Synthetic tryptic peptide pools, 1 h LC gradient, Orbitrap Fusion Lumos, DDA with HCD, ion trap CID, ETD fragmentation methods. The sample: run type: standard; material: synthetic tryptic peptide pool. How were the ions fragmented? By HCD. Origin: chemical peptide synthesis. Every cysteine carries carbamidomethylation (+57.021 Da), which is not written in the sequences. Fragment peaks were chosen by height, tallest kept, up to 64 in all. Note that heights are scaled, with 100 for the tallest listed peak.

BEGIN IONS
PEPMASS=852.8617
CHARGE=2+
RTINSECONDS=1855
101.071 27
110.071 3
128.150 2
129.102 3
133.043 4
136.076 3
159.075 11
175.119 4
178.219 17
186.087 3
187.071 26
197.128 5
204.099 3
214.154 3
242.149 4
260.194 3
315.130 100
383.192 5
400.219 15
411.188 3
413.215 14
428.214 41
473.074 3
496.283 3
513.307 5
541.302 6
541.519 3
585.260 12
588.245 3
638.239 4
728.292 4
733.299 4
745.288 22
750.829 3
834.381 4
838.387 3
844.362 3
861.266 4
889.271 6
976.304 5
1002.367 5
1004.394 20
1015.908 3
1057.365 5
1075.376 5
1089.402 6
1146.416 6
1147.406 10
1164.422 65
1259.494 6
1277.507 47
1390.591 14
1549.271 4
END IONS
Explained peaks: 413.215 y4, 585.260 y6 +GD, 745.288 y7 +C, 844.362 y8 +V, 1004.394 y9 +C, 1164.422 y10 +C, 1277.507 y11 +I, 1390.591 y12 +I, 187.071 b2 +GE, 315.130 b3 +Q, 428.214 b4 +I, 541.302 b5 +I, 1146.416 y10-H2O, 1259.494 y11-H2O, 750.829 y13-H2O++, 411.188 b4-NH3, 159.075 a2, 400.219 a4, 513.307 a5, 214.154 internal QI-CO, 242.149 internal QI, 101.071 immonium Q, 110.071 immonium H, 133.043 immonium C(cam)
Shortlist:
#1 GEQIICCVCGDHSVA, 99%
PTMs: only the fixed ones
Formula: C67H109N21O25S3
Monoisotopic mass: 1703.7066 Da
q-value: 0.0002
Order not fixed by the main ion series: G1-E2, G10-D11, H12-A15